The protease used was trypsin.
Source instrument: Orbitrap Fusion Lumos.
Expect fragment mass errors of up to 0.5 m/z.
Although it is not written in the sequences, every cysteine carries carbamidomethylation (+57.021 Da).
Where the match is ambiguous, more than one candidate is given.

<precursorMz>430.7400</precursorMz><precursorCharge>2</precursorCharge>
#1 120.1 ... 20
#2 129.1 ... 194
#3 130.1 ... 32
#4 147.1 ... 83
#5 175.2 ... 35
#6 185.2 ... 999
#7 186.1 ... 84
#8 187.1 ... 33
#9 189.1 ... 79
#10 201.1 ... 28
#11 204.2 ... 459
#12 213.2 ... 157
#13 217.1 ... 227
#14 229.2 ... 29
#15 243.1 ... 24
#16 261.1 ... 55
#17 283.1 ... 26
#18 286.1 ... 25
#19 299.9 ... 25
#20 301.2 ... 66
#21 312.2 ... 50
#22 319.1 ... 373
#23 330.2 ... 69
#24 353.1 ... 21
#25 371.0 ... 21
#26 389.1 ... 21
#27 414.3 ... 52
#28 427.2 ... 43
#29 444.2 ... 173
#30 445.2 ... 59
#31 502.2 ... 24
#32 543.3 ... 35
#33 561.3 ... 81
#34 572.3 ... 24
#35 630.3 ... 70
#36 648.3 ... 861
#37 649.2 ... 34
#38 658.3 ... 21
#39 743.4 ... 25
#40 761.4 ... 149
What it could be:
* EAVATLEK | 90%
Elemental formula: C37H65N9O14 | Calculated monoisotopic mass: 859.4651 Da | Precursor mass error: +0.4 ppm | Explained intensity: 13% | Bonds covered: 4 of 7 | Residues whose order the peaks leave open: E1-A2, A4-T5, L6-E7
Explained peaks: 147.1 = y1, 389.1 = y3, 561.3 = y5, 201.1 = b2, 129.1 = y1-H2O, 543.3 = y5-H2O, 353.1 = b4-H2O, 444.2 = a5